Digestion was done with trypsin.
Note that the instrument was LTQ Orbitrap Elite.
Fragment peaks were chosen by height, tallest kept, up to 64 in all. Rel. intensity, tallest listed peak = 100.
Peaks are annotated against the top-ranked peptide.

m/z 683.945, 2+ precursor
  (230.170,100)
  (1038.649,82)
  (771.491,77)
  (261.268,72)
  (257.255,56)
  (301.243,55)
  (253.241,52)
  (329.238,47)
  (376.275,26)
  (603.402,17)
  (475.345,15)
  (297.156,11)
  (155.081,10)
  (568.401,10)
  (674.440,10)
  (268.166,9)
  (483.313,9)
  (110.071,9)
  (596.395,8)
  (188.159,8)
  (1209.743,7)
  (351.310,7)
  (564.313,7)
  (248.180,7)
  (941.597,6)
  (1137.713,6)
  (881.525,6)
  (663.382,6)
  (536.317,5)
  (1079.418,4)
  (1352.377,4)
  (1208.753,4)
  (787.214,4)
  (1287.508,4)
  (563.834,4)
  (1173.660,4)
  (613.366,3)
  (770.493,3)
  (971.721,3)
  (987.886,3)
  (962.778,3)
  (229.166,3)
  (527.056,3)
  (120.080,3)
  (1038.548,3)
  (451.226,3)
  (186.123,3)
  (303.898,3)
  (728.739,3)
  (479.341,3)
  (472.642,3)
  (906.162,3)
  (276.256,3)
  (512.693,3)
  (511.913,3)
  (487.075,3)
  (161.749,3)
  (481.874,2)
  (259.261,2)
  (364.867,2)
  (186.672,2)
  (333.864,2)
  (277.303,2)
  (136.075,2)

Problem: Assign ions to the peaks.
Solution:
m/z 155.081: internal-PG
m/z 230.170: intact tag
m/z 268.166: internal-PGL
m/z 297.156: internal-PAQ
m/z 301.243: a_1
m/z 329.238: b_1
m/z 376.275: y_1
m/z 475.345: y_2
m/z 483.313: b_3
m/z 564.313: internal-PGLPAQ
m/z 568.401: a_4
m/z 596.395: b_4
m/z 603.402: y_3
m/z 674.440: y_4
m/z 771.491: y_5
m/z 941.597: y_7
m/z 1038.649: y_8

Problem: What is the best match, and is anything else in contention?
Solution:
#1 [+229.1629]-VPGLPAQVK[+229.1629] (near certain, 99%)